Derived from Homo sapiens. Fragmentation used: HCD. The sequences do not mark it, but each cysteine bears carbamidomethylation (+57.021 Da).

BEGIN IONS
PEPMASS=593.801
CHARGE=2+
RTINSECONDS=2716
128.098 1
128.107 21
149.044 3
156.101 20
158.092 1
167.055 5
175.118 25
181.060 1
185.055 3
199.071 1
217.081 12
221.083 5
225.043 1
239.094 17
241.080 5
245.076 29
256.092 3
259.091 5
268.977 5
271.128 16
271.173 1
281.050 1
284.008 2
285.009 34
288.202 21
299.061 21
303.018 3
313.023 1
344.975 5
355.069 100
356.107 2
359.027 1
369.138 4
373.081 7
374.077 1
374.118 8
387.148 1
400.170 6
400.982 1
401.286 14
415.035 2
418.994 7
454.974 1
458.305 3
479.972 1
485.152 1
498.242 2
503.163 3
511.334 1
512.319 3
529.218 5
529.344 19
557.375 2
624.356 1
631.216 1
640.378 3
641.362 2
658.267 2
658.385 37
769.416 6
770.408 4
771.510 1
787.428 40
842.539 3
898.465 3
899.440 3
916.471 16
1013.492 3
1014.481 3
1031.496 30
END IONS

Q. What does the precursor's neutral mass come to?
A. Neutral mass: 1185.587 Da; formula: (m/z − 1.00728) × 2.

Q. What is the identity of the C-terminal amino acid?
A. That is arginine (R).

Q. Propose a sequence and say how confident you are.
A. {"(+42.01)-LDEEEQLLR": "99%"}

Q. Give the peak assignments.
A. 175.12 [y1]; 288.20 [y2]; 401.29 [y3]; 529.34 [y4]; 658.39 [y5]; 787.43 [y6]; 916.47 [y7]; 1031.50 [y8]; 156.10 [b1]; 271.13 [b2]; 400.17 [b3]; 529.22 [b4]; 158.09 [y1-NH3]; 271.17 [y2-NH3]; 511.33 [y4-H2O]; 512.32 [y4-NH3]; 640.38 [y5-H2O]; 641.36 [y5-NH3]; 769.42 [y6-H2O]; 770.41 [y6-NH3]; 898.47 [y7-H2O]; 899.44 [y7-NH3]; 1013.49 [y8-H2O]; 128.11 [a1]; 217.08 [internal DE-CO]; 241.08 [internal EE-H2O]; 245.08 [internal DE]; 259.09 [internal EE]; 356.11 [internal DEE-H2O]; 369.14 [internal EEQ-H2O]; 374.12 [internal DEE]; 387.15 [internal EEQ]; 503.16 [internal DEEE]

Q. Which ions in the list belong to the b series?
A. b1, b2, b3 and b4.

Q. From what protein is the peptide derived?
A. Deubiquitinase OTUD6B (OTUD6B, Q8N6M0), residues 9 to 17.